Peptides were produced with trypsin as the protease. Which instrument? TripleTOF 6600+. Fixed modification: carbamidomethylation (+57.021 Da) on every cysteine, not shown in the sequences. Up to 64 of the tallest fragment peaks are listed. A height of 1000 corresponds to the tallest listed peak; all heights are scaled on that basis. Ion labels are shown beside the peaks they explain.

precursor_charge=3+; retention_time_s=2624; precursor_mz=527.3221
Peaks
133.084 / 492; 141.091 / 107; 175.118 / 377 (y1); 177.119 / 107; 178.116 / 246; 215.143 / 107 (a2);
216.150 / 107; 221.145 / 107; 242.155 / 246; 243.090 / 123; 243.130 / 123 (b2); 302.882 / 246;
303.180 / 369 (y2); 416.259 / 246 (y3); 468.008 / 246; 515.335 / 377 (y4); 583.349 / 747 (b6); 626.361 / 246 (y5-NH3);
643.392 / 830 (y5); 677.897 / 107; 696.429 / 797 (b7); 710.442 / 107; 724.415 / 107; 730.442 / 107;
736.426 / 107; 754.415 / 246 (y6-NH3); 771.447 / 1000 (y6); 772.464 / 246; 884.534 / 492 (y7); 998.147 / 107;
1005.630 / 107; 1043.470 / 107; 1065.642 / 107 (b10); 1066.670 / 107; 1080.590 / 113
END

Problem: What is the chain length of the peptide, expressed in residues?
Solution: Residue count: 14.

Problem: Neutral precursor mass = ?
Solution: Using (m/z − 1.00728) × 3, the mass is 1578.944 Da.

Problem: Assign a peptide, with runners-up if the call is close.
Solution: IEGLAVLLQQVLQR
Posterior probability: 0.99

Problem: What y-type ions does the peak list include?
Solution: y1, y2, y3, y4, y5, y6 and y7.

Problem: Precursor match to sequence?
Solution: The theoretical value, m/z 527.3225, yields a relative error of -0.8 ppm.